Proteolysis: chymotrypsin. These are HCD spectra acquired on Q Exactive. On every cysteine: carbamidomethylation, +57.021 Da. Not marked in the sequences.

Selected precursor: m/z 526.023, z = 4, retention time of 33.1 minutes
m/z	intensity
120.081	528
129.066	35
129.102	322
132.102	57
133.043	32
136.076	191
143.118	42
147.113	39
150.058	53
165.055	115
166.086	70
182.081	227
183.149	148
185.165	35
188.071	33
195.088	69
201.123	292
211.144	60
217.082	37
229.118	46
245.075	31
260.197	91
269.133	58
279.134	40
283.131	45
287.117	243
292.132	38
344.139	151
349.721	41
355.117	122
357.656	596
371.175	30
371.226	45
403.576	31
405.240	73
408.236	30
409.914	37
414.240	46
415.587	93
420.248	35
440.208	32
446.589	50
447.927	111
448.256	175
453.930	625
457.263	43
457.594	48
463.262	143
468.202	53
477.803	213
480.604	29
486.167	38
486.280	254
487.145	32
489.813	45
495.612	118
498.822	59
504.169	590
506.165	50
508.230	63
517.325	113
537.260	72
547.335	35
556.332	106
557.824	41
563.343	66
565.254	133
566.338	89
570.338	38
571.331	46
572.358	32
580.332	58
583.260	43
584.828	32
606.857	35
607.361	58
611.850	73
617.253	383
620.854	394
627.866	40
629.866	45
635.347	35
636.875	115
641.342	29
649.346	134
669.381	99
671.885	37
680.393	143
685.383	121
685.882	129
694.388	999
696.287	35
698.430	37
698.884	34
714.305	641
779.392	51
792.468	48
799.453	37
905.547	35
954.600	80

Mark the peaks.
150.058 y1 +M, 287.117 y2 +H, 344.139 y3 +G, 504.169 y4 +C, 617.253 y5 +L, 714.305 y6 +P, 357.656 y6²⁺, 229.118 b2 +DL, 570.338 b5 +GRK, 698.430 b6 +K, 349.721 b6²⁺, 498.822 b9²⁺ +AKV, 556.332 b10²⁺ +D, 371.226 b10³⁺, 620.854 b11²⁺ +E, 414.240 b11³⁺, 694.388 b12²⁺ +F, 463.262 b12³⁺, 495.612 b13³⁺ +P, 799.453 b14²⁺ +L, 489.813 b9-H2O²⁺, 611.850 b11-H2O²⁺, 685.383 b12-H2O²⁺, 201.123 a2, 183.149 int. PL-CO, 195.088 int. GH, 211.144 int. PL, 217.082 int. DE-CO, 245.075 int. DE, 355.117 int. CGH, 371.175 int. PLC, 468.202 int. LCGH, 565.254 int. PLCGH, 120.081 immonium F, 133.043 immonium C(cam), 685.882 b12-H2O²⁺ isotope

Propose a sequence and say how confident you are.
DLGRKKAKVDEFPLCGHM
Match confidence: 99%

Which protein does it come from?
Large ribosomal subunit protein uL16 (RPL10, P27635), residues 35 to 52.

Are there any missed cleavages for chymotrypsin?
Yes: after L2 and L14 (2 in all).

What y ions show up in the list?
y1, y2, y3, y4, y5 and y6.